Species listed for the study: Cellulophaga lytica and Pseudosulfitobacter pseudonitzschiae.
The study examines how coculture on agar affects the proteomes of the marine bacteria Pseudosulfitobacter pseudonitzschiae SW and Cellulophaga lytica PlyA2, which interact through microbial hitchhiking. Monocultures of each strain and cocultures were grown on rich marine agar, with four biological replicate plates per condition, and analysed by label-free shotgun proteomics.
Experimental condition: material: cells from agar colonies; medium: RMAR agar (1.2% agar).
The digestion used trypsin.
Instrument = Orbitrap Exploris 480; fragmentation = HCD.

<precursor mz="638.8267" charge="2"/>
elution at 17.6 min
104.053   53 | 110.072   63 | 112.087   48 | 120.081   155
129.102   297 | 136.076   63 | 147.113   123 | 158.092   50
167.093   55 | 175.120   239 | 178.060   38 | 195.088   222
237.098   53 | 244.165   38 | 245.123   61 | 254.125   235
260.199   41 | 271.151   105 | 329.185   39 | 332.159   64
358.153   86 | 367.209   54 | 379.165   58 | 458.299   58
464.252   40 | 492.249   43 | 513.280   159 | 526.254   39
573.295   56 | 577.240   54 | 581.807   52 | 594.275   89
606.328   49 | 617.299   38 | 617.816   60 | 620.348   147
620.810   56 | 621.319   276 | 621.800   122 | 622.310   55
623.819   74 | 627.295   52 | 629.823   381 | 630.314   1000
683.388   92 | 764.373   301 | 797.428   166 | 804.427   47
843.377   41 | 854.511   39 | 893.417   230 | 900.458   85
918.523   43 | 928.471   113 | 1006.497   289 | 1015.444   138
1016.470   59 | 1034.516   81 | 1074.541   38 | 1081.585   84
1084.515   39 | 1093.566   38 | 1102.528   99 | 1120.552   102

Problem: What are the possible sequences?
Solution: NRLEGLNMSSR
Certainty: 99%

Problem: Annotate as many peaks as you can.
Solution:
104.05,immonium M
112.09,immonium R-NH3
158.09,y(1)-NH3
175.12,y(1)
245.12,y(2)-NH3
254.13,b(2)-NH3
271.15,b(2)
332.16,y(3)-NH3
367.21,b(3)-NH3
513.28,b(4)
573.30,y(10)-NH3 2+
577.24,y(5)-NH3
581.81,y(10) 2+
594.28,y(5)
629.82,prec-H2O 2+
630.31,prec-NH3 2+
683.39,b(6)
764.37,y(7)
797.43,b(7)
893.42,y(8)
928.47,b(8)
1006.50,y(9)
1074.54,a(10)
1084.52,b(10)-H2O
1102.53,b(10)

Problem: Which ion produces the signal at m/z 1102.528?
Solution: The ion b(10) accounts for m/z 1102.528: the first 10 residues (NRLEGLNMSS), charge 1+.